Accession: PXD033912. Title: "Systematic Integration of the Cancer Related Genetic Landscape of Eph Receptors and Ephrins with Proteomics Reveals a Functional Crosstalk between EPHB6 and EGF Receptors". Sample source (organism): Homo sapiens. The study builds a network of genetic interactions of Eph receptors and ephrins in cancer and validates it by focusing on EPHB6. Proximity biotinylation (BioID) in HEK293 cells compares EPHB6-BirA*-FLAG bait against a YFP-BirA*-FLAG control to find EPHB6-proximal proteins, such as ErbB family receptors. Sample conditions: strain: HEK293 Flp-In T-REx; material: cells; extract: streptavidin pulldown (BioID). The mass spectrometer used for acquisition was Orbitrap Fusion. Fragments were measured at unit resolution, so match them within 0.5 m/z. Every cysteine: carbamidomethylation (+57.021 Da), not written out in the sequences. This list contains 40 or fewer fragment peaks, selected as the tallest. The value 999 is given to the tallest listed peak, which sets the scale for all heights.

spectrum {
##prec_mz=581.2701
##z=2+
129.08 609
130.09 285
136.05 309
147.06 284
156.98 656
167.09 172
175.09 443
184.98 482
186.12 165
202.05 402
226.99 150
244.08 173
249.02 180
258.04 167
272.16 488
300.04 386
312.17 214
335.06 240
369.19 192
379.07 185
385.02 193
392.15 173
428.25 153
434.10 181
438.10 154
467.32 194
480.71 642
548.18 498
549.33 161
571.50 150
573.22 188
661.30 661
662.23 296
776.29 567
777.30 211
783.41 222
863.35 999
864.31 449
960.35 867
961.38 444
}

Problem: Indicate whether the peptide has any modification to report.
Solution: Nope.

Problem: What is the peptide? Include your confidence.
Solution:
#1 SNPSDINVCR (confidence 99%)

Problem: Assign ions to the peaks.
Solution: 156.98 (y1-H2O), 175.09 (y1), 184.98 (b2-NH3), 202.05 (b2), 335.06 (y2), 369.19 (b4-NH3), 434.10 (y3), 480.71 (y8 2+), 548.18 (y4), 549.33 (y4 isotope), 573.22 (precursor-NH3 2+), 661.30 (y5), 662.23 (y5 isotope), 776.29 (y6), 777.30 (y6 isotope), 863.35 (y7), 864.31 (y7 isotope), 960.35 (y8), 961.38 (y8 isotope)

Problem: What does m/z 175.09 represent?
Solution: That peak, m/z 175.09, is y1: the last residue (R), charge 1+.

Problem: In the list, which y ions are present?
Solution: y1, y2, y3, y4, y5, y6, y7 and y8.

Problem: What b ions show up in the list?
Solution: b2.

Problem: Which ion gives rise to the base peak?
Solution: The annotation at m/z 863.35 is y7, which stands for the last 7 residues (SDINVCR), charge 1+.